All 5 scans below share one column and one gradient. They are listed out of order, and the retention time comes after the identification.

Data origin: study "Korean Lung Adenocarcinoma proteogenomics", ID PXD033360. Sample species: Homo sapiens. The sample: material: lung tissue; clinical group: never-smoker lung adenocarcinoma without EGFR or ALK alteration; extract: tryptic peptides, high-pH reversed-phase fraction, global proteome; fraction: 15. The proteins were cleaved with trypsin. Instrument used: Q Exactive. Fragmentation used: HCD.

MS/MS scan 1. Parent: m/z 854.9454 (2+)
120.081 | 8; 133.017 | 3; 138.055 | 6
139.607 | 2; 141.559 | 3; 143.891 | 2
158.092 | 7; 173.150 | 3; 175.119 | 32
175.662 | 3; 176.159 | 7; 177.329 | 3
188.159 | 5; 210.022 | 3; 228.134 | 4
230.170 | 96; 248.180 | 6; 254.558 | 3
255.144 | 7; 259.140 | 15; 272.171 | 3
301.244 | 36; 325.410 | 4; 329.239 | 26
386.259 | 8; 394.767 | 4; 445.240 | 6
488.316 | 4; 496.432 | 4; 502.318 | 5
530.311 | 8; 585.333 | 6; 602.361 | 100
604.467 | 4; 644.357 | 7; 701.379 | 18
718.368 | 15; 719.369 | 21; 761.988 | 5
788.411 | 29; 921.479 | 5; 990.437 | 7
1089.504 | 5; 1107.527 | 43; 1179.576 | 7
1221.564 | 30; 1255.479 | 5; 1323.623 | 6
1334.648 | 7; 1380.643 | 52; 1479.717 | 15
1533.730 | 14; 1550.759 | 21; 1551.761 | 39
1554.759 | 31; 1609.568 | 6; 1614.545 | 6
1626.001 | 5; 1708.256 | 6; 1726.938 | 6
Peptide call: (+229.16)-VGGSGGGSFGDNLVTR [0.99]
Peaks accounted for: 602.361 y5, 230.170 cleaved tag, 1380.643 y15, 1107.527 b11, 301.244 a1, 175.119 y1, 1221.564 b12, 788.411 b8, 329.239 b1, 701.379 b7, 259.140 y2-NH3, 386.259 b2, 530.311 b4, 120.081 imm. F, 1179.576 y12, 158.092 y1-NH3, 644.357 b6, 1334.648 b13, 1323.623 y14, 585.333 y5-NH3, 502.318 a4, 1089.504 b11-H2O, 921.479 y8, 228.134 internal NL, 488.316 y4
Elution time: 130.5 minutes

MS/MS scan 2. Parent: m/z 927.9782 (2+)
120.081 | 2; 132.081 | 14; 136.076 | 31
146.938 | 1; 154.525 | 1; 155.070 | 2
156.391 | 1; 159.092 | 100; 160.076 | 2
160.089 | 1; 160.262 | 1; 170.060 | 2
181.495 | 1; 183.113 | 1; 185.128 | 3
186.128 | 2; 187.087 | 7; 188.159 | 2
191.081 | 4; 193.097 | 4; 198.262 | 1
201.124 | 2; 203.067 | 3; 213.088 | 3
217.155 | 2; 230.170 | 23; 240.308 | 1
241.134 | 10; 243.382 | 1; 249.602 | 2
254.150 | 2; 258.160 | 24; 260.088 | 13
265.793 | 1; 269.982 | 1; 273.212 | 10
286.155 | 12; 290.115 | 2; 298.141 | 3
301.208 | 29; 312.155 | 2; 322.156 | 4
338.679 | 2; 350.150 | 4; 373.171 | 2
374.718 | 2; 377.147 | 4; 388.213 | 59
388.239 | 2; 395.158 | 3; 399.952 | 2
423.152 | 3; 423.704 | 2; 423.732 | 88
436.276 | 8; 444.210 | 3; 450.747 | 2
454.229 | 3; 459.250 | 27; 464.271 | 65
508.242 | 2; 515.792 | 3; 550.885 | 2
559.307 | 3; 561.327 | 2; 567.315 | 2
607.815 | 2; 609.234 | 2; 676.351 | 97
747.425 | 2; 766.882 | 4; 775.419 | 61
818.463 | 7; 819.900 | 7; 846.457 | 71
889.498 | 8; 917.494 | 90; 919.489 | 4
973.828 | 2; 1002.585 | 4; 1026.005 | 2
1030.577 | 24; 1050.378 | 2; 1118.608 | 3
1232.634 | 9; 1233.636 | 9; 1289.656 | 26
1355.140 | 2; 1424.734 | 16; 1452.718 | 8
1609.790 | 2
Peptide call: (+229.16)-AYPDVAALSDGYWVV [0.99]
Peaks accounted for: 159.092 imm. W, 676.351 b4, 917.494 b7, 846.457 b6, 464.271 b2, 775.419 b5, 136.076 imm. Y, 301.208 b1, 1289.656 b11, 258.160 internal WV-CO, 1030.577 b8, 230.170 cleaved tag, 1424.734 a12, 260.088 internal SDG, 286.155 internal WV, 273.212 a1, 1233.636 b10 isotope, 1232.634 b10, 436.276 a2, 889.498 a7, 1452.718 b12, 818.463 a6, 322.156 internal YW-CO, 350.150 internal YW, 1002.585 a8, 203.067 internal SD, 423.152 internal SDGY, 185.128 internal AL, 213.088 internal PD, 454.229 internal PDVAA, 217.155 y2, 747.425 a5, 561.327 b3, 373.171 internal LSDG, 201.124 internal LS, 567.315 internal PDVAAL, 312.155 internal PDV, 183.113 internal LS-H2O
Elution time: 181.0 minutes

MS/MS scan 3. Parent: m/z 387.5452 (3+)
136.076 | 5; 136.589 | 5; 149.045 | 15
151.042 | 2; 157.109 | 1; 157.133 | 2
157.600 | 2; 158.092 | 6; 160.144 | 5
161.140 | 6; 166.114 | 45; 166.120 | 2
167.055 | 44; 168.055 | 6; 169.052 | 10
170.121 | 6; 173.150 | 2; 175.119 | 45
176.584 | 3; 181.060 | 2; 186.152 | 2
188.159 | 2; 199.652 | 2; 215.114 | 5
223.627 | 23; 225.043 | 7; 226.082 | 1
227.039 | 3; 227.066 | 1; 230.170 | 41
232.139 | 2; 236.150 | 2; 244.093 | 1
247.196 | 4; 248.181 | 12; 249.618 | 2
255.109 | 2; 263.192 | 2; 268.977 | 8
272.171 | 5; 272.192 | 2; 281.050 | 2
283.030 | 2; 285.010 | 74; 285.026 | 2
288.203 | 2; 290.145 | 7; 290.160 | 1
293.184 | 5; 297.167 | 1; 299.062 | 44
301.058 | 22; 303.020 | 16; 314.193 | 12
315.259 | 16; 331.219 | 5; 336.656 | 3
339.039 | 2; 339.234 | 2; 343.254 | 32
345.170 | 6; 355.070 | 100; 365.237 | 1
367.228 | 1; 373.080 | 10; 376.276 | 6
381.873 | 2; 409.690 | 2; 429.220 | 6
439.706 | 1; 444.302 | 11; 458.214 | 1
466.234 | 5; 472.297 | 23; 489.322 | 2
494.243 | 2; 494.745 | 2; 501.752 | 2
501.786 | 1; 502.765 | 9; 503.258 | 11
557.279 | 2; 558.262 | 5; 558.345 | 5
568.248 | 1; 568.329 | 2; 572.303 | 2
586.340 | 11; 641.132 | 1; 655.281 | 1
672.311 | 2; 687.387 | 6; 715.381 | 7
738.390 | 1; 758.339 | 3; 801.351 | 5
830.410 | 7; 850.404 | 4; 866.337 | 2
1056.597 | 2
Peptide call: (+229.16)-LENEDRR [0.99]
Peaks accounted for: 166.114 y2 2+, 175.119 y1, 230.170 cleaved tag, 343.254 b1, 223.627 y3 2+, 472.297 b2, 315.259 a1, 314.193 y2-NH3, 444.302 a2, 586.340 b3, 830.410 b5, 715.381 b4, 687.387 a4, 158.092 y1-NH3, 429.220 y3-NH3, 345.170 y5 2+, 558.345 a3, 558.262 y4-NH3, 215.114 y3-NH3 2+, 331.219 y2, 801.351 y6-NH3, 336.656 y5-NH3 2+, 409.690 y6 2+, 157.600 y2-NH3 2+, 381.873 precursor-NH3 3+, 568.329 b3-H2O, 672.311 y5-NH3, 557.279 y4-H2O, 157.109 y1-H2O
Elution time: 71.2 minutes

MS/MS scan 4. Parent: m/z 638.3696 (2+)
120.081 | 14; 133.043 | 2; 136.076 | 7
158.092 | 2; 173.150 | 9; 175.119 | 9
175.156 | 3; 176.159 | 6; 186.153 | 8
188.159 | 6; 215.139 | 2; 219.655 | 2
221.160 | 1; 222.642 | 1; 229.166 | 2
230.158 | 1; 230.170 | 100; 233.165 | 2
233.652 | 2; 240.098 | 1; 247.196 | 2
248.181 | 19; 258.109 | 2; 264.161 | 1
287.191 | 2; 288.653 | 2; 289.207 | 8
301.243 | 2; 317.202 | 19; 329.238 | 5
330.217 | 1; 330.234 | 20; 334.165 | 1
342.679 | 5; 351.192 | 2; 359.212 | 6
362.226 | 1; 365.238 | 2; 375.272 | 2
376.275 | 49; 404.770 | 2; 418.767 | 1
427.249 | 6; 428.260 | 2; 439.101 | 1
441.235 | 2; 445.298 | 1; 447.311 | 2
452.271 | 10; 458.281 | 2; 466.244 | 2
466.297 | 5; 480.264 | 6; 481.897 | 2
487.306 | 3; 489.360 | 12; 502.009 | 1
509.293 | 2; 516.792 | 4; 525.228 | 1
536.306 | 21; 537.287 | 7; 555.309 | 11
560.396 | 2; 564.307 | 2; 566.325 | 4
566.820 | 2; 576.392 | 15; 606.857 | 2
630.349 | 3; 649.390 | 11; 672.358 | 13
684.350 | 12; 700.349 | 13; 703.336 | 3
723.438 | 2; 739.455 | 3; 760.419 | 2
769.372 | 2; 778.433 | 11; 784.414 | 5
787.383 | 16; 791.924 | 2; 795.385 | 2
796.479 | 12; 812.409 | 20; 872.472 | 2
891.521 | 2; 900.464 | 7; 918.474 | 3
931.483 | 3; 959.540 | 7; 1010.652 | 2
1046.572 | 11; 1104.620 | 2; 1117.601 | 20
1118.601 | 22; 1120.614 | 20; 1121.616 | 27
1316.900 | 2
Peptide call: (+229.16)-SYGYSLK(+229.16) [0.99]
Peaks accounted for: 230.170 cleaved tag, 376.275 y1, 317.202 b1, 787.383 b5, 576.392 y3, 700.349 b4, 672.358 a4, 796.479 y5, 489.360 y2, 452.271 a2, 289.207 a1, 537.287 b3, 959.540 y6, 136.076 imm. Y, 900.464 b6, 480.264 b2, 739.455 y4, 872.472 a6, 509.293 a3, 769.372 b5-H2O
Elution time: 125.2 minutes

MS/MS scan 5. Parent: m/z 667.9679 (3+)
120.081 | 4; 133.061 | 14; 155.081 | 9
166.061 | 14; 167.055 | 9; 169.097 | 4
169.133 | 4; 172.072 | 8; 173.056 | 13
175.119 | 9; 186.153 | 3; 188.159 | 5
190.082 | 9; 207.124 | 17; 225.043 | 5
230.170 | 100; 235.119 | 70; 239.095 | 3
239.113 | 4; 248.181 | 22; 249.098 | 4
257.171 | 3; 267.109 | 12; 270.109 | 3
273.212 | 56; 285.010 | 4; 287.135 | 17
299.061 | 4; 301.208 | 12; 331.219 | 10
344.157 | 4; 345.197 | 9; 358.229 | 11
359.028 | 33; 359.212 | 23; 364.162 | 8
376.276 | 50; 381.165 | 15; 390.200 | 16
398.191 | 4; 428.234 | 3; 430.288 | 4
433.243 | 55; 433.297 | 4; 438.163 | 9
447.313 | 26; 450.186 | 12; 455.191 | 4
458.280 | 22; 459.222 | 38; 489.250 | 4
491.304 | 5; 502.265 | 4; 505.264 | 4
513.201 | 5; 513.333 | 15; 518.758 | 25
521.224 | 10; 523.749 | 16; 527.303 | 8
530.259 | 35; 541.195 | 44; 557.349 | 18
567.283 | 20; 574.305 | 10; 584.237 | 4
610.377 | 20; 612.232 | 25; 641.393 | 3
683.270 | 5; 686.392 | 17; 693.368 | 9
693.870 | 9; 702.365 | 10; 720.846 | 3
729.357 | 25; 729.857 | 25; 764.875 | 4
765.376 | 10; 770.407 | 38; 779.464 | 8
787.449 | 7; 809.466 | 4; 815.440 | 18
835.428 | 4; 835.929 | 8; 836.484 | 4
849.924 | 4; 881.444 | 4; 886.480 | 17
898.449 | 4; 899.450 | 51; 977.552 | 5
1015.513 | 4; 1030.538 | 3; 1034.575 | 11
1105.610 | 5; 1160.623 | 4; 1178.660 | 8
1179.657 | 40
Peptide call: (+229.16)-C(+57.02)C(+47.98)AAADPHEC(+57.02)YAK(+229.16) [0.90]
Peaks accounted for: 230.170 cleaved tag, 899.450 y5, 376.276 y1, 541.195 b2, 770.407 y4, 447.313 y2, 612.232 b3, 518.758 y6 2+, 567.283 y7 2+, 610.377 y3, 390.200 b1, 364.162 internal PHE, 683.270 b4, 513.201 a2, 430.288 y2-NH3, 584.237 a3, 881.444 y5-H2O
Elution time: 105.5 minutes